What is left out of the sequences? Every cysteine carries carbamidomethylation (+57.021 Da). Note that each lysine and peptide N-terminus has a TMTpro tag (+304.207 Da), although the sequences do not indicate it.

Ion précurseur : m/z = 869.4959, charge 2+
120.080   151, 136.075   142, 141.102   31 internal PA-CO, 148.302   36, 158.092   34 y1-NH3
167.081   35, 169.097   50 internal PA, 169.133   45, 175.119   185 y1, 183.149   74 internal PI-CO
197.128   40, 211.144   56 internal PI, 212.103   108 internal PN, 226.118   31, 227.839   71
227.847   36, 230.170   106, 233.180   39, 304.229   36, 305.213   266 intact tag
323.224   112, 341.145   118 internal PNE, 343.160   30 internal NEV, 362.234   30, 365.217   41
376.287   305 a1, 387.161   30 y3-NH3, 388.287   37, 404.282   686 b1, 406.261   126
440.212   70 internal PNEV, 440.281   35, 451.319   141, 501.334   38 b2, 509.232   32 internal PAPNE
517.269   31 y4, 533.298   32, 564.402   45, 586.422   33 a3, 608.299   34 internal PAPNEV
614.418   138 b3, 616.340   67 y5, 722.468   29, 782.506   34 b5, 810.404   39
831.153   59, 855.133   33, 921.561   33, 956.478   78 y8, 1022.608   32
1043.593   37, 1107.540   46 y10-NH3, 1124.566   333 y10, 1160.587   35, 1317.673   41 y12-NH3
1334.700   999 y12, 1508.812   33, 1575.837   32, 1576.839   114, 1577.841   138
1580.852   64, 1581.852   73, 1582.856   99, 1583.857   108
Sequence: VPIPAPNEVLNDR - 99%
PTMs: only the fixed ones
Molecular formula: C71[13C]7H129N19[15N]2O23
Calculated monoisotopic mass: 1736.9746 Da
Precursor mass error: +1.5 ppm
Bonds covered: 7 of 12
From protein: pre-mRNA 3' end processing protein WDR33 (WDR33, Q9C0J8)
Species: Homo sapiens
Precursor neutral mass: 1736.977 Da
Residues whose order the peaks leave open: P4-A5, P6-E8, L10-D12

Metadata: Sample species: Homo sapiens. Recorded for this sample: method: TMTpro 18-plex, Orbitrap HCD MS2. The protease here was trypsin. Fragment ions were generated by HCD.